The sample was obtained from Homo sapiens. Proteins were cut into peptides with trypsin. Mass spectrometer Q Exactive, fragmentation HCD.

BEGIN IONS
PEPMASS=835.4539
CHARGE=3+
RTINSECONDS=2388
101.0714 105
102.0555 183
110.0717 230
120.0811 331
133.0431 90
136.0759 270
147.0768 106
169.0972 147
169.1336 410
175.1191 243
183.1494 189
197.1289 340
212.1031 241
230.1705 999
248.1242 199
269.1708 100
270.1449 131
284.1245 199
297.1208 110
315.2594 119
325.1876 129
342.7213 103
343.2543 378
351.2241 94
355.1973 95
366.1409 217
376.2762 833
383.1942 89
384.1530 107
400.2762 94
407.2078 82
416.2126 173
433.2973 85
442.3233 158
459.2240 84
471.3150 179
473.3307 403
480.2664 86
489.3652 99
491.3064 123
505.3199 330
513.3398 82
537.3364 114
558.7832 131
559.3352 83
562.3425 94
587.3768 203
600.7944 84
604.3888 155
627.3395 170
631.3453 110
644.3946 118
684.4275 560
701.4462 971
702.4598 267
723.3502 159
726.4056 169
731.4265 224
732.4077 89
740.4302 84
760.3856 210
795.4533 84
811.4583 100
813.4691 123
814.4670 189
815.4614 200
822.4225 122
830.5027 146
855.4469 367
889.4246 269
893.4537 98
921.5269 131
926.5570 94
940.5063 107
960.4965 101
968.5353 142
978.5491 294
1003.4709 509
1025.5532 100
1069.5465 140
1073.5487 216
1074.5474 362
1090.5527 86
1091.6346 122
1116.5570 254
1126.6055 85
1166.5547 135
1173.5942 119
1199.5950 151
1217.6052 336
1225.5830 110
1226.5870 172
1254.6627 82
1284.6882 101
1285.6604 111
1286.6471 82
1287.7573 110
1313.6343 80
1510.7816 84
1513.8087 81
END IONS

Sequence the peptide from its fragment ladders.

The neutral mass calculated from the precursor m/z 835.4539 and charge 3+ is 2503.340 Da.

Series: y; read from: C-terminus; start: water plus a proton (19.018):
y1 376.2762: +357.2584 = K(+229.16)
y2 505.3199: +129.0437 = E
y3 604.3888: +99.0689 = V
y4 701.4462: +97.0574 = P
y6 921.5269: +220.0807 = possibly G + Y
y7 978.5491: +57.0222 = G
y8 1091.6346: +113.0855 = L/I
y10 1287.7573: +196.1227 = possibly P + V
The last y ion falls 1216.59 short of MH+, which corresponds to a stretch of undetermined residues

The b-ion series, read from the N-terminus, with a start of 1.007 (one proton):
b1 343.2543: +342.2470 = L/I with the terminal +229.16
b2 471.3150: +128.0607 = Q
b3 631.3453: +160.0303 = C(+57.02)
b4 760.3856: +129.0403 = E
b5 889.4246: +129.0390 = E
b6 1003.4709: +114.0463 = N
b7 1116.5570: +113.0861 = L/I
b8 1217.6052: +101.0482 = T

Combined: (+229.16)-LQC(+57.02)EENLT<gap 196.1227>LG<gap 220.0807>PVEK(+229.16). These steps give only the mass of each gap. Each L may be isoleucine.

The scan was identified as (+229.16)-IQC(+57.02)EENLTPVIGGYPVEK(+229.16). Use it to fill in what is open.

196.1227 = PV (calculated 196.121)
220.0807 = GY (calculated 220.085)
Whole peptide: calculated 2503.340 Da, measured 2503.340.

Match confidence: 99%
Assigned peaks:
  376.2762 y1
  505.3199 y2
  604.3888 y3
  701.4462 y4
  351.2241 y4(2+)
  921.5269 y6
  978.5491 y7
  1091.6346 y8
  1287.7573 y10
  343.2543 b1
  471.3150 b2
  631.3453 b3
  760.3856 b4
  889.4246 b5
  1003.4709 b6
  1116.5570 b7
  1217.6052 b8
  1199.5950 b8-H2O
  315.2594 a1
  101.0714 immonium Q
  102.0555 immonium E
  133.0431 immonium C(cam)
  136.0759 immonium Y
  230.1705 tag ion